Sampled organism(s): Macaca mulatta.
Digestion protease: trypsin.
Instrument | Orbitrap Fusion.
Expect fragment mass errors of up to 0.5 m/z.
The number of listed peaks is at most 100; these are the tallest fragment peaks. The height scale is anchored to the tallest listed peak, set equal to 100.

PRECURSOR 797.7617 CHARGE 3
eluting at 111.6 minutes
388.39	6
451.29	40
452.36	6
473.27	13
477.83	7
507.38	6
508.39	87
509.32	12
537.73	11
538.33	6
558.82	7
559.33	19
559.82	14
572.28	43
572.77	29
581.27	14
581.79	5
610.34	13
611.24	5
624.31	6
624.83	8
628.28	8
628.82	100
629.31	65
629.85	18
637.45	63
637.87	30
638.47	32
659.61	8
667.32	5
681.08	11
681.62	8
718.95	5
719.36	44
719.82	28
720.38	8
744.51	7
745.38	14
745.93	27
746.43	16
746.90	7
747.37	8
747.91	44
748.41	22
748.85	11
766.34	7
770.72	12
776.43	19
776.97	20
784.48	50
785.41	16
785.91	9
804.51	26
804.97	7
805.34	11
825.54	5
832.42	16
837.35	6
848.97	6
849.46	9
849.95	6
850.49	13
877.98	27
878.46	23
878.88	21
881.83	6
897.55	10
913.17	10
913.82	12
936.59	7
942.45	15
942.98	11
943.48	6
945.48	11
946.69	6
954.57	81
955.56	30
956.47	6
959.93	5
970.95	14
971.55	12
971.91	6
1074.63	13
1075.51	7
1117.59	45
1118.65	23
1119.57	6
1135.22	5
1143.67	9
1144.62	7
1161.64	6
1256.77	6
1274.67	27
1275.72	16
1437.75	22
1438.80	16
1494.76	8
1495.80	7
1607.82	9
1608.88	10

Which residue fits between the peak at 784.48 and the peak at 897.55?
The observed gap, 113.07, agrees with the residue mass of leucine or isoleucine (L/I), 113.08.

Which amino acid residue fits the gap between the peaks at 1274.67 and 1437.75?
Subtraction gives 163.08, which matches the residue mass of tyrosine (Y) (163.06).

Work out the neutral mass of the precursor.
Applying (m/z − 1.00728) × 3 yields 2390.263 Da.

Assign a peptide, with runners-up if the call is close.
(tmtpro)-SPDEVLESIYGLM(ox)EGK(tmtpro)
Estimated confidence: 99%

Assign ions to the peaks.
451.29 -> y1, 452.36 -> y1 iso1, 477.83 -> y6(2+), 508.39 -> y2, 509.32 -> y2 iso1, 559.33 -> y7(2+), 572.28 -> b8-H2O(2+), 581.27 -> b8(2+), 628.82 -> b9-H2O(2+), 637.45 -> y3, 637.87 -> b9(2+), 659.61 -> y9(2+), 719.36 -> b10(2+), 747.91 -> b11(2+), 784.48 -> y4, 785.41 -> y4 iso1, 804.51 -> b12(2+) or a5, 832.42 -> b5, 877.98 -> b13(2+), 897.55 -> y5, 936.59 -> y6-H2O, 942.45 -> b14(2+), 945.48 -> b6, 954.57 -> y6, 955.56 -> y6 iso1, 970.95 -> b15(2+), 1074.63 -> b7, 1075.51 -> b7 iso1, 1117.59 -> y7, 1118.65 -> y7 iso1, 1143.67 -> b8-H2O, 1144.62 -> b8-H2O iso1, 1161.64 -> b8, 1256.77 -> b9-H2O, 1274.67 -> b9, 1275.72 -> b9 iso1, 1437.75 -> b10, 1438.80 -> b10 iso1, 1494.76 -> b11, 1495.80 -> b11 iso1, 1607.82 -> b12, 1608.88 -> b12 iso1

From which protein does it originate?
Tubulin polymerization promoting protein family member 2 (TPPP2, F7GL65), residues 86 to 101.

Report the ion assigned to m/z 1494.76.
mz=1494.76; ion=b11; description=the first 11 residues (SPDEVLESIYG), charge 1+

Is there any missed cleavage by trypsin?
Count: 0.